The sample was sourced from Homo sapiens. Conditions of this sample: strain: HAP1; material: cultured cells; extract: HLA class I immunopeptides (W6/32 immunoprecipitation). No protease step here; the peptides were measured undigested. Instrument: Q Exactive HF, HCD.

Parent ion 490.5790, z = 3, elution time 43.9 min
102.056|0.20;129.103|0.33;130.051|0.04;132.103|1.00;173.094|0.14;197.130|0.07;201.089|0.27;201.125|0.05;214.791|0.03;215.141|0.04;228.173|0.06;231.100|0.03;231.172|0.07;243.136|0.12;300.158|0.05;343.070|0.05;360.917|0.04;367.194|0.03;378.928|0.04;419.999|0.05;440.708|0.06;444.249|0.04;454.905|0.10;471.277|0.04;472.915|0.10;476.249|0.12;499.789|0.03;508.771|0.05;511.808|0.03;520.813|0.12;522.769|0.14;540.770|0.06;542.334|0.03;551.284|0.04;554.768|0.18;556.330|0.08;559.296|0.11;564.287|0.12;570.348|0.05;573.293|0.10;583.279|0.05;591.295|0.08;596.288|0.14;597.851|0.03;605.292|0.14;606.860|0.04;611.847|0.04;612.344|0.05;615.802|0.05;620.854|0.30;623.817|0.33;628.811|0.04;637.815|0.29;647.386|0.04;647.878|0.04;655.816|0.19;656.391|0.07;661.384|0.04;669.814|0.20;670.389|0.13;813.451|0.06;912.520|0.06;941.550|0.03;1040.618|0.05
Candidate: REYRQM[+15.9949]VETEL (prob. 99%)
Mods: oxidation on M6
Molecular formula: C61H100N18O22S
Calculated monoisotopic mass: 1468.6980 Da
Mass error: +11.6 ppm
Share of listed intensity explained: 31%
Bond coverage: 5 of 10
From protein: 14-3-3 protein epsilon (YWHAE, P62258)
Organism: Homo sapiens
Annotated peaks:
132.103 y1
669.814 b10^2
102.056 Imm-E
554.768 b8^2
596.288 b9-H2O^2
605.292 b9^2
243.136 y2-H2O
440.708 b6^2
367.194 b5^2